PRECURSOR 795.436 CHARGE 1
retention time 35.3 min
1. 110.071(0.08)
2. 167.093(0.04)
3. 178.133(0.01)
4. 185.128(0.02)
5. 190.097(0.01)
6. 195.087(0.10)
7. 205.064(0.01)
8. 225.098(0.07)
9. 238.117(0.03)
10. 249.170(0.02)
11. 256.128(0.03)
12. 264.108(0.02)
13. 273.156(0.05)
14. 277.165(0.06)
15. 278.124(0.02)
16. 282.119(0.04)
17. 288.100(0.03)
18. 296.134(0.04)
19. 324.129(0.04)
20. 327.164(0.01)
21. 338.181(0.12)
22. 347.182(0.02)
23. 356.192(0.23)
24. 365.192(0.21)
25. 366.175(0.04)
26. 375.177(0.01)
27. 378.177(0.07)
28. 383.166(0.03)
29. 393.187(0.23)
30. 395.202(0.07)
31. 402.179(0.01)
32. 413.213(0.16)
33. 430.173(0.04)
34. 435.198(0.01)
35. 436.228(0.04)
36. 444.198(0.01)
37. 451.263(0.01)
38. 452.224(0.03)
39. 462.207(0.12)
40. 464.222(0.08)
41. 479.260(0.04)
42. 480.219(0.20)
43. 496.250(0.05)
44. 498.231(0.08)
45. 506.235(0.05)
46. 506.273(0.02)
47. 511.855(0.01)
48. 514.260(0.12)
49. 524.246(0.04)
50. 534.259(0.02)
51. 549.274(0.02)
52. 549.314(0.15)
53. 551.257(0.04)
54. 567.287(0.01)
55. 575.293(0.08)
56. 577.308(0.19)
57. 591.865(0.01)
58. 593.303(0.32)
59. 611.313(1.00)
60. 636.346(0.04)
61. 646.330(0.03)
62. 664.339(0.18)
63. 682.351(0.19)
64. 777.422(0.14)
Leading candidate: IAPTGHSL, probability 0.99
Modified residues: none
Monoisotopic mass: 794.4287 Da
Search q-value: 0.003
Neutral mass: 794.429 Da
Order not shown by the fragments: none
Peak labels: 356.19 y3, 413.21 y4, 514.26 y5, 611.31 y6, 682.35 y7, 185.13 b2, 577.31 b6, 664.34 b7, 338.18 y3-H2O, 395.20 y4-H2O, 496.25 y5-H2O, 593.30 y6-H2O, 646.33 b7-H2O, 549.31 a6, 636.35 a7, 777.42 precursor-H2O, 167.09 GH-CO internal, 195.09 GH internal, 225.10 HS internal, 238.12 PTG-H2O internal, 256.13 PTG internal, 264.11 GHS-H2O internal, 278.12 TGH-H2O internal, 282.12 GHS internal, 296.13 TGH internal, 327.16 APTG internal, 383.17 TGHS internal, 393.19 PTGH internal, 480.22 PTGHS internal, 110.07 immonium H

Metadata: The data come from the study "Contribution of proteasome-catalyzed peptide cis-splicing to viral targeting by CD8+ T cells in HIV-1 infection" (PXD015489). The material is from Homo sapiens. The analysis was done without digesting the sample with a protease. Acquisition instrument: Orbitrap Fusion Lumos.